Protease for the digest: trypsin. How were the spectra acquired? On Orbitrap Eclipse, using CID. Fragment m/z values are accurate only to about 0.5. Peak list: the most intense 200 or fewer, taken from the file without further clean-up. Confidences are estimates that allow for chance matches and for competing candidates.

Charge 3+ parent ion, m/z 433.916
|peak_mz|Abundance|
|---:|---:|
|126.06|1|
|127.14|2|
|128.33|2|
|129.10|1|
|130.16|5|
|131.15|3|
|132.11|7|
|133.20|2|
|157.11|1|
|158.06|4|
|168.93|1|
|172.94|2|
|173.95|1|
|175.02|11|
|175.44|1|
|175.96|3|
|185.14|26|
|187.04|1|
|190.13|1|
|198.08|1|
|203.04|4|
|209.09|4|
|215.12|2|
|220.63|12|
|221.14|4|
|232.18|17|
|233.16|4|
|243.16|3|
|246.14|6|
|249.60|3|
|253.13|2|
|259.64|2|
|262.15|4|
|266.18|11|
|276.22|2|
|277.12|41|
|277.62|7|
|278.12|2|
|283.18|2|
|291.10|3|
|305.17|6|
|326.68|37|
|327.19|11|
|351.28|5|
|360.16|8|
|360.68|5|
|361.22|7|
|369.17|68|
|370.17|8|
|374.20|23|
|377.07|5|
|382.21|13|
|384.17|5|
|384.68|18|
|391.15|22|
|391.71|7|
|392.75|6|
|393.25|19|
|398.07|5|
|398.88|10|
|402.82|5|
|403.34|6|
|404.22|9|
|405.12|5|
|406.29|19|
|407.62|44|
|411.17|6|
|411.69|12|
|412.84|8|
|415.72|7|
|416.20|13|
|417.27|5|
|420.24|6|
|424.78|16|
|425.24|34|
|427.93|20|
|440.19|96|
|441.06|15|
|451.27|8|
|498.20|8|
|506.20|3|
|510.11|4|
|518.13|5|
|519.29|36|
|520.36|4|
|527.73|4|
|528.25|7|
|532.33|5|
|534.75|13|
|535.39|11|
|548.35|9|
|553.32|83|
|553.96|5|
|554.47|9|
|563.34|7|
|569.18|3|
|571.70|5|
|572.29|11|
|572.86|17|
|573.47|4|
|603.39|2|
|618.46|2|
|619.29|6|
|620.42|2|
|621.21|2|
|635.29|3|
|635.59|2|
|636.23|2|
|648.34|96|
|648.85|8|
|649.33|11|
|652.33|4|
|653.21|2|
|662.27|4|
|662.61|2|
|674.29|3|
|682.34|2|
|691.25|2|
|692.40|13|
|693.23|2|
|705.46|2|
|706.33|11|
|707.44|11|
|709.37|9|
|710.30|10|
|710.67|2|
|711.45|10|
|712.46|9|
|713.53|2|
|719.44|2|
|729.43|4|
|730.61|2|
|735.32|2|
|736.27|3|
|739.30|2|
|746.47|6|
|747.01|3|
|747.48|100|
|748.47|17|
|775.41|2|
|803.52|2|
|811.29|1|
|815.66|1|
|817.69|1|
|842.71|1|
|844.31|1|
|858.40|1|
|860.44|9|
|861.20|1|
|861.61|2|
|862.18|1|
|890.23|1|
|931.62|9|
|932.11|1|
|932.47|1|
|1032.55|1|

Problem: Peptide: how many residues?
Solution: Length: 9 residues.

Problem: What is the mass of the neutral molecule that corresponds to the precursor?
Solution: Result 1298.726 Da; calc: (m/z − 1.00728) × 3.

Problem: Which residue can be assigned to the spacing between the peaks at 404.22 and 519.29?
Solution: Observed difference: 115.07. Matching residue: aspartate (D). Residue mass: 115.03.

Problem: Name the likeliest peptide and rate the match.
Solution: [TMTpro]-VDEVLAHGR - 0.99

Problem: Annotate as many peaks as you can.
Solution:
| m/z | ion |
|---|---|
| 175.02 | y1 |
| 232.18 | y2 |
| 369.17 | y3 |
| 440.19 | y4 |
| 220.63 | y4++ |
| 553.32 | y5 |
| 277.12 | y5++ |
| 652.33 | y6 |
| 326.68 | y6++ |
| 391.15 | y7++ |
| 404.22 | b1 |
| 519.29 | b2 |
| 648.34 | b3 |
| 747.48 | b4 |
| 374.20 | b4++ |
| 860.44 | b5 |
| 931.62 | b6 |
| 534.75 | b7++ |
| 563.34 | b8++ |
| 158.06 | y1-NH3 |
| 215.12 | y2-NH3 |
| 382.21 | y7-H2O++ |
| 729.43 | b4-H2O |
| 185.14 | y3++ or y5+++ |
| 427.93 | precursor-H2O+++ |
| 370.17 | y3 isotope |
| 441.06 | y4 isotope |
| 520.36 | b2 isotope |
| 653.21 | y6 isotope |
| 730.61 | b4-H2O isotope |
| 748.47 | b4 isotope |